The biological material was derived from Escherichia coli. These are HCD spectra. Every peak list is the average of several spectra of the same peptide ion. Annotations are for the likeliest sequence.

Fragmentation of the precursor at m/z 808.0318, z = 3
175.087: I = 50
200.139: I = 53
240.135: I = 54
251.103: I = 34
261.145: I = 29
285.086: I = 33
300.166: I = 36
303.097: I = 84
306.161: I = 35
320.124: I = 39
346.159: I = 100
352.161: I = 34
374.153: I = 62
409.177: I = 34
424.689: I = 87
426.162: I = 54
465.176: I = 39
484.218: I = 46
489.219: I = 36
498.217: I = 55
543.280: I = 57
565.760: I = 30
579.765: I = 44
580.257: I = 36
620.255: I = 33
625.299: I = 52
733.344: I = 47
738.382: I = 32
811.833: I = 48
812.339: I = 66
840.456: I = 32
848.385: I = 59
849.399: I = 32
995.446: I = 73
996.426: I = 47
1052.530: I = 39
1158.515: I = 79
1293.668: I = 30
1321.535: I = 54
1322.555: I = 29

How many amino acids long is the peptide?
21 residues.

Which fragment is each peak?
261.145 → y2
543.280 → y6
352.161 → b3
489.219 → b4
620.255 → b5
733.344 → b6
848.385 → b7
424.689 → b7^2
995.446 → b8
498.217 → b8^2
1158.515 → b9
579.765 → b9^2
1321.535 → b10
811.833 → b12^2
300.166 → y3-18
426.162 → DFY internal
465.176 → YWD internal
580.257 → b9^2+i
812.339 → b12^2+i
849.399 → b7+i
1322.555 → b10+i

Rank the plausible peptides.
HDVHMIDFYYWDISGPGAGLE
Est. probability: 99%

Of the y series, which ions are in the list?
y2 and y6.

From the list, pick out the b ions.
b3, b4, b5, b6, b7, b8, b9, b10 and b12.